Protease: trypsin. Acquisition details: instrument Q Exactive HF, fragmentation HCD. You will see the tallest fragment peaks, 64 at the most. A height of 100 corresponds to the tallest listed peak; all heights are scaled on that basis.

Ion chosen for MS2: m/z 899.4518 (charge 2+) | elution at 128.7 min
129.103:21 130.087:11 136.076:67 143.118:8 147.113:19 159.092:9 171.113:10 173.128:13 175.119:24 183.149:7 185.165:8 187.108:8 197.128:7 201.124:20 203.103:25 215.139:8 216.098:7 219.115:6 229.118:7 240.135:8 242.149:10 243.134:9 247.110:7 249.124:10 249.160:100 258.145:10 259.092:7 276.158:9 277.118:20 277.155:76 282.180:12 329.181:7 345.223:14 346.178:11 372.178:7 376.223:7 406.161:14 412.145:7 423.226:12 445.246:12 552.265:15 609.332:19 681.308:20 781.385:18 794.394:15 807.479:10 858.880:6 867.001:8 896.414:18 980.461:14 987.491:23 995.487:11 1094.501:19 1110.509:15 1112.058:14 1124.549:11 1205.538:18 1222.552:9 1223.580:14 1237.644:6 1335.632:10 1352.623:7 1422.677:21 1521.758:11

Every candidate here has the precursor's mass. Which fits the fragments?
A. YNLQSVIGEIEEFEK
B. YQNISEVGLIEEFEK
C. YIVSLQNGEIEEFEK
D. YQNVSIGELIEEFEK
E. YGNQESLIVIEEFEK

YIVSLQNGEIEEFEK, labeled C. Matched b and y ion counts: 7 for A, 6 for B, 14 for C, 6 for D and 6 for E.

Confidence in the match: 99%
Annotation:
* 129.103 = y1-H2O
* 130.087 = y1-NH3
* 136.076 = immonium Y
* 147.113 = y1
* 173.128 = internal SL-CO
* 187.108 = internal VS
* 201.124 = internal SL
* 215.139 = internal EI-CO
* 242.149 = internal LQ
* 243.134 = internal EI
* 249.124 = internal EF-CO
* 249.160 = a2
* 258.145 = y2-H2O
* 259.092 = internal EE
* 276.158 = y2
* 277.118 = internal EF
* 277.155 = b2
* 329.181 = internal SLQ
* 372.178 = internal EIE
* 376.223 = b3
* 406.161 = internal EEF
* 423.226 = y3
* 445.246 = b4-H2O
* 552.265 = y4
* 681.308 = y5
* 794.394 = y6
* 980.461 = y8
* 987.491 = b9-NH3
* 1094.501 = y9
* 1205.538 = y10-NH3
* 1222.552 = y10
* 1335.632 = y11
* 1422.677 = y12
* 1521.758 = y13
Probable co-eluting peptide: AVFEELDVDGDGYITR (2+, m/z 899.93): b2 171.113, y1 175.119, y5 609.332, y7 781.385, y8 896.414, y9 995.487, y10 1110.509